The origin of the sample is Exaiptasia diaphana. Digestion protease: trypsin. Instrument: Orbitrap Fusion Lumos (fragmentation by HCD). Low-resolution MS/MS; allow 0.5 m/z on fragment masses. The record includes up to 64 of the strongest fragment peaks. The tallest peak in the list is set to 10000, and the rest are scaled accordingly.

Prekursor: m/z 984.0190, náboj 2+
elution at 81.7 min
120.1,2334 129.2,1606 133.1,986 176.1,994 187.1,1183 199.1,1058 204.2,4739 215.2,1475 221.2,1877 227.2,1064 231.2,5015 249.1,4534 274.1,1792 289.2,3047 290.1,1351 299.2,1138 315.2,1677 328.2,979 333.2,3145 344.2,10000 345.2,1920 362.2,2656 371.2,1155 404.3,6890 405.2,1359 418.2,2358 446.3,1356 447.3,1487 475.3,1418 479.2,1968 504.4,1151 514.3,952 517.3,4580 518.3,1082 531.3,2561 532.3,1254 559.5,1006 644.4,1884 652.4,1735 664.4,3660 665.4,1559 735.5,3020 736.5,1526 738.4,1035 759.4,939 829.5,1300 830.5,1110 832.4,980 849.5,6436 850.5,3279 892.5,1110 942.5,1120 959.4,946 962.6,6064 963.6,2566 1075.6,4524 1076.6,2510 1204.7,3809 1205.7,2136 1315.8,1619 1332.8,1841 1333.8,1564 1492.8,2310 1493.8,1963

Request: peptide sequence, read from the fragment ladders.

The precursor appears at m/z 984.0190 with charge 2+; its neutral mass is 1966.023 Da.

From a start of water plus a proton (19.018), the y ions read from the C-terminal end:
y2 204.2: +185.2 = a gap consistent with A + N, or G + K/Q
y3 333.2: +129.0 = E
y4 404.3: +71.1 = A
y5 517.3: +113.0 = L/I
y6 664.4: +147.1 = F
y7 735.5: +71.1 = A
y8 849.5: +114.0 = N
y9 962.6: +113.1 = L/I
y10 1075.6: +113.0 = L/I
y11 1204.7: +129.1 = E
y12 1332.8: +128.1 = K/Q
y13 1492.8: +160.0 = C(+57.02)
Between the last y ion and the whole peptide (MH+): 474.2 = an unresolved gap

Start at 1.007 (a proton) and follow the b series from the N-terminus:
b2 249.1: +248.1 = a gap consistent with F + T, or M(+15.99) + T
b3 362.2: +113.1 = L/I
b4 475.3: +113.1 = L/I
b(n) 892.5: +417.2 = an unresolved gap

These steps get as far as [248.1]LLC[Carbamidomethyl](K/Q)ELLNAFLAE[185.2], leaving the gaps open. L is written for L/I.

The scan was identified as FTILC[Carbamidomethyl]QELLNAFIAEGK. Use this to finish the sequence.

- FT: calculated 248.116, observed 248.1
- GK: calculated 185.116, observed 185.2
Whole peptide: calculated 1966.023 Da, measured 1966.023.

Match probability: 0.99
Fragment assignments: b3-H2O (344.2) | y4 (404.3) | y8 (849.5) | y9 (962.6) | b2-H2O (231.2) | y2 (204.2) | y5 (517.3) | b2 (249.1) | y10 (1075.6) | y11 (1204.7) | y6 (664.4) | y8+i (850.5) | y3 (333.2) | y7 (735.5) | b3 (362.2) | y9+i (963.6) | y10+i (1076.6) | y13 (1492.8) | y11+i (1205.7) | y13+i (1493.8) | a2 (221.2) | y12 (1332.8) | y3-H2O (315.2) | y1-H2O (129.2) | y12+i (1333.8) | y6+i (665.4) | y7+i (736.5) | a4 (447.3) | b4 (475.3) | y4+i (405.2) | y2-NH3 (187.1) | b7 (892.5) | y5+i (518.3) | y8-NH3 (832.4)